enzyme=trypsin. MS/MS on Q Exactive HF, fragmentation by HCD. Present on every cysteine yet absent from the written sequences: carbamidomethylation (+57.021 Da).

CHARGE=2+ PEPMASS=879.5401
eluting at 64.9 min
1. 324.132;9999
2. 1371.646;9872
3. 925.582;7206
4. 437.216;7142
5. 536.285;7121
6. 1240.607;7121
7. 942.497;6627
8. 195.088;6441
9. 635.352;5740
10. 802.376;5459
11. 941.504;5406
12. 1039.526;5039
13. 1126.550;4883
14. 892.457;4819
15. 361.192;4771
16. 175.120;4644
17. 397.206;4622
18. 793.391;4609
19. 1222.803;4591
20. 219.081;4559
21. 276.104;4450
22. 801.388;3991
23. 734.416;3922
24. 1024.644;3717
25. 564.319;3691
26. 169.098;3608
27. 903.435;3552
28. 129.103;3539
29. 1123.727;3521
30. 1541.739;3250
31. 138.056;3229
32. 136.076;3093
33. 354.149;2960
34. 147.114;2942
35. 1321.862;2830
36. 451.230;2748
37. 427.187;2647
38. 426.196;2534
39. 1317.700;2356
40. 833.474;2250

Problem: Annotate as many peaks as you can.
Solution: 324.132 [b3] | 925.582 [y8] | 437.216 [b4] | 536.285 [b5] | 195.088 [b2] | 635.352 [b6] | 734.416 [b7] | 1024.644 [y9] | 129.103 [y1-H2O] | 1123.727 [y10] | 147.114 [y1] | 1321.862 [y12]

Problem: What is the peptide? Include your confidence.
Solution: GHEIVVVVPEVNLLLK
Reliability: 0.99
Lower-ranked matches: none

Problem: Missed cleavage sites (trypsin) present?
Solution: None present.

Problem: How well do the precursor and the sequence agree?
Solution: Taking 879.5298 as the calculated m/z, the error equals +11.7 ppm.

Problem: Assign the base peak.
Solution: mz=324.132; ion=b3; description=the first 3 residues (GHE), charge 1+